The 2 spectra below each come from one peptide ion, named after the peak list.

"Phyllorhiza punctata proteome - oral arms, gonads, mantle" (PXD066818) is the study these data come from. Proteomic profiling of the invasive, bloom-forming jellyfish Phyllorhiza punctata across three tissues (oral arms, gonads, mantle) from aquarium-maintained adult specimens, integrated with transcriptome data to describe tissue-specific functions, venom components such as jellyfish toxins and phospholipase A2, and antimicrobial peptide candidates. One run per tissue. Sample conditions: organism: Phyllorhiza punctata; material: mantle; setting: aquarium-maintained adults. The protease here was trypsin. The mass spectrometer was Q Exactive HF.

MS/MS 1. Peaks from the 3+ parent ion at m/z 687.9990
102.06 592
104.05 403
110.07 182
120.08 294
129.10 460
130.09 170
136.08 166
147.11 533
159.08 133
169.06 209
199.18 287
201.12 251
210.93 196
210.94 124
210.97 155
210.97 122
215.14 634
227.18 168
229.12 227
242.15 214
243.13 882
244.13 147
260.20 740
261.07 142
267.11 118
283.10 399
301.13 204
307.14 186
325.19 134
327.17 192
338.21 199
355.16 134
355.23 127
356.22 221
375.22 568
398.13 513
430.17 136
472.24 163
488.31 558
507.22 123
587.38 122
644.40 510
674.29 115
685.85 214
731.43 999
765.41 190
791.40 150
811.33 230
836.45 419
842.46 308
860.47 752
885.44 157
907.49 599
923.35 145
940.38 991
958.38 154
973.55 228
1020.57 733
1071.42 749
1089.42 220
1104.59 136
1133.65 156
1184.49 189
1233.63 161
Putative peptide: EGNDLYHEMIESGVIDLK 0.99
Calculated monoisotopic mass: 2060.9725 Da; Error: +1.3 ppm; Bond coverage: 12 of 17; Stretches of unproven order: E1-Y6
Identified fragments: a1 (102.06), Imm-M (104.05), Imm-H (110.07), y1-H2O (129.10), y1-NH3 (130.09), Imm-Y (136.08), y1 (147.11), a2 (159.08), b2-H2O (169.06), internal DL-CO (201.12), internal IE-CO (215.14), internal DL (229.12), internal IE (243.13), internal SGV (244.13), y2 (260.20), internal HE (267.11), b3-H2O (283.10), internal YH (301.13), y3 (375.22), b4-H2O (398.13), internal YHE (430.17), y4 (488.31), y5 (587.38), y6 (644.40), y12(2+) (685.85), y7 (731.43), b7-H2O (811.33), y8-H2O (842.46), y8 (860.47), b8-H2O (940.38), b8 (958.38), y9 (973.55), b9-H2O (1071.42), b9 (1089.42), y10 (1104.59), b10-H2O (1184.49), y11 (1233.63)

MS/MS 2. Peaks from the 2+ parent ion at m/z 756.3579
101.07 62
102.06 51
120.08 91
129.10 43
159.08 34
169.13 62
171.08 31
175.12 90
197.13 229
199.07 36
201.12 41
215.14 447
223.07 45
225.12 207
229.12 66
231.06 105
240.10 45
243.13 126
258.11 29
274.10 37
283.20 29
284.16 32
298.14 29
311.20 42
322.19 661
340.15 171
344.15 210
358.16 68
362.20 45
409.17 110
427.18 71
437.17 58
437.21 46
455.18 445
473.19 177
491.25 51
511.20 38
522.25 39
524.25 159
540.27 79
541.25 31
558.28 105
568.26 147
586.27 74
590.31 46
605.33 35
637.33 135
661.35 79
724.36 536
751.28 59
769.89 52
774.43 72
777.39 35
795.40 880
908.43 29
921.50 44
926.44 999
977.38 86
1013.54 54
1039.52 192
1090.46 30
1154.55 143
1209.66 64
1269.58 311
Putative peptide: ELDDLMASLSDFR 0.99
Calculated monoisotopic mass: 1510.6974 Da; Error: +2.6 ppm; Bond coverage: 11 of 12; Stretches of unproven order: E1-L2
Identified fragments: a1 (102.06), Imm-F (120.08), internal AS (159.08), y1 (175.12), internal SL (201.12), a2 (215.14), b2-H2O (225.12), internal LD (229.12), internal DD (231.06), b2 (243.13), y2 (322.19), b3-H2O (340.15), internal LDD (344.15), b3 (358.16), y3 (437.21), b4-H2O (455.18), b4 (473.19), y4 (524.25), a5 (558.28), b5-H2O (568.26), b5 (586.27), y5 (637.33), y6 (724.36), y7-H2O (777.39), y7 (795.40), y8-H2O (908.43), y8 (926.44), y9 (1039.52), y10 (1154.55), y11 (1269.58)